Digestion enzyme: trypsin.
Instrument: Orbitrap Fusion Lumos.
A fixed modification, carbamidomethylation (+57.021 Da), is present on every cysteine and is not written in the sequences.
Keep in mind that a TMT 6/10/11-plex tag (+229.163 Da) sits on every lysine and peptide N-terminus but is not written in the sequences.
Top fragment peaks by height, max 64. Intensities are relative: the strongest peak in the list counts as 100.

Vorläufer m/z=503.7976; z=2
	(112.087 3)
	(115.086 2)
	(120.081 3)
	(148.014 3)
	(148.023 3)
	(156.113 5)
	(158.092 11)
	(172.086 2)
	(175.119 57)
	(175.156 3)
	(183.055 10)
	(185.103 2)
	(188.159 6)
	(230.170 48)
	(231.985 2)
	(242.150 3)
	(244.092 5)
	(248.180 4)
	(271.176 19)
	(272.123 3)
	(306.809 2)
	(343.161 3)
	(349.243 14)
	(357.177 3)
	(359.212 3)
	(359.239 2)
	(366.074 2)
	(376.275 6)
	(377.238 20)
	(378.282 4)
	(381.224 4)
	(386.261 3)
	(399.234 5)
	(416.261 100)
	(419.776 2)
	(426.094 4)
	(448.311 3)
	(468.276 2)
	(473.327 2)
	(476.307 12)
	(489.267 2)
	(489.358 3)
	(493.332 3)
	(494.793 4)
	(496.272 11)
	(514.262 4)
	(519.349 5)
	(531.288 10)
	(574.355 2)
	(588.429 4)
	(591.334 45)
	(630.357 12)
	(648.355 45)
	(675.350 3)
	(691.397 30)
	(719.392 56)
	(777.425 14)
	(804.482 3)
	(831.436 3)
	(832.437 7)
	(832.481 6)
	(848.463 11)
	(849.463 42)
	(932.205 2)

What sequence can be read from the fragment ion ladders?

The 2+ precursor at m/z 503.7976 corresponds to a neutral mass of 1005.581 Da.

Series: y; read from: C-terminus; start: water plus a proton (19.018):
y1 175.119: +156.101 = R
y3 359.239: +184.120 = maybe A + L/I; order not shown
y4 416.261: +57.022 = G
y5 531.288: +115.027 = D
y6 630.357: +99.069 = V
MH+ - last y ion: 376.23 = F with the terminal +229.16

Reading the b ions from the N-terminus, with a proton (1.007) as the start:
b1 377.238: +376.231 = F with the terminal +229.16
b2 476.307: +99.069 = V
b3 591.334: +115.027 = D
b4 648.355: +57.021 = G
b5 719.392: +71.037 = A
b6 832.481: +113.089 = L/I
Delta (MH+ - H2O - last b): 156.10 = R

Spectrum assigned to FVDGALR (calc. 1005.581 Da). Telling L from I takes more than these masses.

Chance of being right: 99%
Peak annotations:
mz,ion
112.087,R-NH3 immonium
120.081,F immonium
158.092,y1-NH3
175.119,y1
230.170,tag ion
242.150,int(GAL)
244.092,int(DGA)
271.176,y2-NH3
272.123,int(VDG)
343.161,int(VDGA)
349.243,a1
357.177,int(DGAL)
359.239,y3
377.238,b1
399.234,y4-NH3
416.261,y4
448.311,a2
476.307,b2
494.793,p-H2O++
514.262,y5-NH3
531.288,y5
591.334,b3
630.357,y6
648.355,b4
691.397,a5
719.392,b5
804.482,a6
832.481,b6